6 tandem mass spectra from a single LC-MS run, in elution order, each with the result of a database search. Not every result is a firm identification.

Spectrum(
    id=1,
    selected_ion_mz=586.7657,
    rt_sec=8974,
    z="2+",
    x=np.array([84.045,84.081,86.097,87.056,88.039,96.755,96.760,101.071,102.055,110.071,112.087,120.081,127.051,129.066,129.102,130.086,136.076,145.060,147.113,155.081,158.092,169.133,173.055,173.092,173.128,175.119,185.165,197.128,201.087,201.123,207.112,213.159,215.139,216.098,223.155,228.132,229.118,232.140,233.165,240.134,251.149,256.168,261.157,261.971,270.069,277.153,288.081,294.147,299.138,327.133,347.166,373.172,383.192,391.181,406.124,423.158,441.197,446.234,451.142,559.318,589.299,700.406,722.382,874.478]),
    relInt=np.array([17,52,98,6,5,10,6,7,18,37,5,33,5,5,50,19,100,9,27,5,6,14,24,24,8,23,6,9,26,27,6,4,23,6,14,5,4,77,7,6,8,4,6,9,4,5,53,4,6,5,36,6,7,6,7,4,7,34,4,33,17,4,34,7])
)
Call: DGDYYIVN[Deamidated]GR
Reliability: 99%
Runners-up: none close
Ion assignments: 136.076 is immonium Y; 86.097 is immonium L/I; 232.140 is y2; 288.081 is b3; 347.166 is y3; 446.234 is y4; 722.382 is y6; 559.318 is y5; 173.055 is b2; 175.119 is y1; 145.060 is a2; 158.092 is y1-NH3; 185.165 is internal IV-CO; 299.138 is internal YY-CO; 277.153 is internal YI; 327.133 is internal YY; 112.087 is immonium R-NH3; 88.039 is a1; 270.069 is b3-H2O; 213.159 is internal IV; 451.142 is b4

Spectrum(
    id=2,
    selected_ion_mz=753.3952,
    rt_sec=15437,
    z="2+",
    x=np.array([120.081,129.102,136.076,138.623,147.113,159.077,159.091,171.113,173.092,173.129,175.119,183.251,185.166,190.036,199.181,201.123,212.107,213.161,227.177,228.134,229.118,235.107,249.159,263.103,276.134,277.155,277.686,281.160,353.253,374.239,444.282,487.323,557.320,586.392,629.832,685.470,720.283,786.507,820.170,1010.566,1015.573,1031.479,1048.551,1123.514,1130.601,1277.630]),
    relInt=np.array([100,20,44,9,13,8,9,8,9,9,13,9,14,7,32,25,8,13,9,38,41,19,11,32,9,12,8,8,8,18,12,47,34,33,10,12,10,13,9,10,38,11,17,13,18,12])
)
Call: IDFDNN[Deamidated]TVVLGGIK
Reliability: 70%
Runners-up: IDFDN[Deamidated]NTVVLGGIK (prob. 25%)
Ion assignments for the leading candidate: 120.081 is immonium F; 487.323 is y5; 229.118 is b2; 1015.573 is y10; 228.134 is internal LGG; 586.392 is y6; 263.103 is internal DF; 201.123 is a2; 129.102 is y1-H2O; 235.107 is internal DF-CO; 1130.601 is y11; 374.239 is y4; 185.166 is internal VL-CO; 147.113 is y1; 213.161 is internal VL; 786.507 is y8; 720.283 is b6; 171.113 is internal LG

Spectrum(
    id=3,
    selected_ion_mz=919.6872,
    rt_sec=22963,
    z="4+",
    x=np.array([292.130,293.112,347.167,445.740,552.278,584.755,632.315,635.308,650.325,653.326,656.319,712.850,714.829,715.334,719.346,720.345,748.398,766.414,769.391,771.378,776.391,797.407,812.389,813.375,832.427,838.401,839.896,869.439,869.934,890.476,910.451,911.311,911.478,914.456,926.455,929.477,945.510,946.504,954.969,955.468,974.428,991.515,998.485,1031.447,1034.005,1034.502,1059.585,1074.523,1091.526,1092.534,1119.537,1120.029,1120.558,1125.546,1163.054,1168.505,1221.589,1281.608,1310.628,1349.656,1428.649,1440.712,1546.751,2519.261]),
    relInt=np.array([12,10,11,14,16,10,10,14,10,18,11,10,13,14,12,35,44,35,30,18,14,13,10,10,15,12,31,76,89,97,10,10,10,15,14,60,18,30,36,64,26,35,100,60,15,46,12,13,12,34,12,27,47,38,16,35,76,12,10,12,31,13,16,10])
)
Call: VSDLHTIYYEQSGNASGNPVIFLHGGPGGGTSGNDR at M+2
Reliability: 98%
Runners-up: none close
Ion assignments: 998.485 is y21(2+); 869.934 is y18(2+) M+1; 869.439 is y18(2+); 1221.589 is b10; 955.468 is y20(2+) M+1; 929.477 is b8; 1031.447 is y12; 1034.502 is y22(2+) M+1; 748.398 is b7-H2O; 954.969 is y20(2+); 1168.505 is y13; 766.414 is b7; 1092.534 is b9; 1428.649 is y15; 839.896 is b15(2+); 974.428 is y11; 653.326 is b6; 771.378 is y16(2+); 1163.054 is y25(2+); 552.278 is b5; 1034.005 is y22(2+); 635.308 is b6-H2O; 926.455 is y19(2+); 715.334 is y15(2+) M+1; 1074.523 is b9-H2O; 714.829 is y15(2+); 1281.608 is y14; 1349.656 is b11; 1119.537 is y24(2+); 812.389 is y17-NH3(2+); 911.478 is b8-H2O; 584.755 is y13(2+); 293.112 is internal YE

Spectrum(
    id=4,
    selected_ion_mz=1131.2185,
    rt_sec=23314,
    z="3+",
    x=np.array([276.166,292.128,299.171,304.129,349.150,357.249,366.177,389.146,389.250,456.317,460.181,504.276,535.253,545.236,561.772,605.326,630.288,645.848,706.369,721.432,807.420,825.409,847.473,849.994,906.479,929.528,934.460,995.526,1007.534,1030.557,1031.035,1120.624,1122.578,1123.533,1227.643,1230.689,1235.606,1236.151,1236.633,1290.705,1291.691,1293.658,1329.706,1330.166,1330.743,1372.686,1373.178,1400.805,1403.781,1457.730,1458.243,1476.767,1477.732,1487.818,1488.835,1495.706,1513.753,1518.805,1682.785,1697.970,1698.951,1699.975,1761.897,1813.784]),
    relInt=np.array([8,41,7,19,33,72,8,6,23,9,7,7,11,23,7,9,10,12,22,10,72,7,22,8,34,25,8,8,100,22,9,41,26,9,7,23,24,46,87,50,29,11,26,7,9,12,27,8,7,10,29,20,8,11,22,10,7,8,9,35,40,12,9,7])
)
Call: AAIAHNLGVC[Carbamidomethyl]DIMEGEMTNNQITVTTTDITR at M+2
Reliability: 90%
Runners-up: none close
Ion assignments: 1007.534 is y9; 807.420 is y7; 1120.624 is y10; 906.479 is y8; 1235.606 is b12; 1230.689 is y11-H2O; 389.250 is y3; 706.369 is y6; 847.473 is b9; 1476.767 is y13; 1495.706 is b14; 605.326 is y5; 276.166 is y2; 504.276 is y4; 561.772 is b11(2+); 389.146 is internal C[Carbamidomethyl]DI

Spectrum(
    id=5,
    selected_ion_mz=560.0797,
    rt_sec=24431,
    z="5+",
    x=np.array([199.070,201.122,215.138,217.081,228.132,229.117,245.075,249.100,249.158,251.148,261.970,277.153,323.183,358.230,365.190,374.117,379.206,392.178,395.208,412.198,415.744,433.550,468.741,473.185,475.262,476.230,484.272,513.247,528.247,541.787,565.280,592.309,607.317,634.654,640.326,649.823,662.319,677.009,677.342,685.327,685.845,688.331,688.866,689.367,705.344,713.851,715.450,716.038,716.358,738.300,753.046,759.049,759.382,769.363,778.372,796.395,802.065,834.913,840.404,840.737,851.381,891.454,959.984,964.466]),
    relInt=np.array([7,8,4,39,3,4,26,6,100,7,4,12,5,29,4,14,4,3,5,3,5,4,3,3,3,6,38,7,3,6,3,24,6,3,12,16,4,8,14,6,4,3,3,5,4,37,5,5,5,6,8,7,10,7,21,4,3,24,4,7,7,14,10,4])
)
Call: YIDEEVQHLLEGADTDHDGRLTIR at M+1
Reliability: 99%
Runners-up: none close
Ion assignments: 249.158 is a2; 217.081 is internal DT; 484.272 is y8(2+); 358.230 is y6(2+); 245.075 is internal DE; 834.913 is y15(2+); 592.309 is y10(2+); 778.372 is y14(2+); 649.823 is y11(2+); 891.454 is y16(2+); 374.117 is internal DEE; 640.326 is y17(3+); 277.153 is b2; 759.382 is y20(3+) M+1; 959.984 is y17(2+); 201.122 is internal ID-CO; 840.737 is y22(3+) M+1; 769.363 is y14-H2O(2+); 251.148 is internal HL; 759.049 is y20(3+); 199.070 is internal DT-H2O; 541.787 is y9(2+); 685.327 is b11(2+); 395.208 is y10(3+); 323.183 is y8(3+); 715.450 is y6; 415.744 is y7(2+); 716.038 is y19(3+); 365.190 is internal VQH; 229.117 is internal ID; 840.404 is y22(3+); 433.550 is y11(3+); 215.138 is internal LT; 379.206 is internal QHL; 705.344 is y13-NH3(2+); 392.178 is b3; 473.185 is internal DEEV; 475.262 is y8-H2O(2+); 228.132 is internal VQ; 802.065 is y21(3+)

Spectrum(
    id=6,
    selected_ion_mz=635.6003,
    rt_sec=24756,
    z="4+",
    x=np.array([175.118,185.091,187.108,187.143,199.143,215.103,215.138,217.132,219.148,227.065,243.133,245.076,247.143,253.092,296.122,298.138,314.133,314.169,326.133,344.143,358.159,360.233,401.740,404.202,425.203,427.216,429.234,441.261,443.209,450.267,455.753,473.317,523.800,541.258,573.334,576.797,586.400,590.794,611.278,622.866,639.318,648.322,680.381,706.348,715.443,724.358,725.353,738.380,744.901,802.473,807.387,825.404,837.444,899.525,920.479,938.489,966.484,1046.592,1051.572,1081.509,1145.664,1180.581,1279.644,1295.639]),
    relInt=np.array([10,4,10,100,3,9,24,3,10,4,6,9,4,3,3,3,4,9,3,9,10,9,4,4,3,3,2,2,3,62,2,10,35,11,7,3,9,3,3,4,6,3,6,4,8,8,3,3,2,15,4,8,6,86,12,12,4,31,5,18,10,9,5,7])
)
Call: TLTAVHDSILEDVVFPSEIIGKR
Reliability: 75%
Runners-up: none close
Ion assignments: 187.143 is a2; 899.525 is y8; 450.267 is y8(2+); 523.800 is y9(2+); 1046.592 is y9; 215.138 is b2; 802.473 is y7; 920.479 is b9-H2O; 938.489 is b9; 358.159 is internal LED; 187.108 is internal DV-CO; 1145.664 is y10; 219.148 is internal VF-CO; 473.317 is y4; 175.118 is y1; 360.233 is y3; 314.169 is internal DVV; 215.103 is internal DV; 245.076 is internal ED; 586.400 is y5; 344.143 is internal EDV; 825.404 is b8; 715.443 is y6; 573.334 is y10(2+); 1295.639 is b12; 680.381 is y12(2+); 639.318 is b12-H2O(2+); 243.133 is internal LE; 1051.572 is b10; 314.133 is internal PSE; 227.065 is internal ED-H2O; 404.202 is b8-H2O(2+); 807.387 is b8-H2O; 622.866 is y11(2+); 401.740 is y7(2+); 185.091 is internal PS; 247.143 is internal VF; 296.122 is internal PSE-H2O; 738.380 is b7; 648.322 is b12(2+); 443.209 is internal EDVV; 253.092 is internal HD; 326.133 is internal EDV-H2O; 427.216 is internal PSEI; 199.143 is internal VV; 744.901 is y13(2+); 429.234 is internal DSIL; 441.261 is y8-H2O(2+)

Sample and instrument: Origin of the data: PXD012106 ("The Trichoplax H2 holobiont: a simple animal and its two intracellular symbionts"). Sample organism: Trichoplax sp. H2. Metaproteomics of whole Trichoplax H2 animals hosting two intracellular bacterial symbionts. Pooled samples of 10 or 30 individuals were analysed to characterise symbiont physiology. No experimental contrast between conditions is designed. The digest was prepared with trypsin. The mass spectrometer used was Q Exactive, with HCD as the fragmentation method.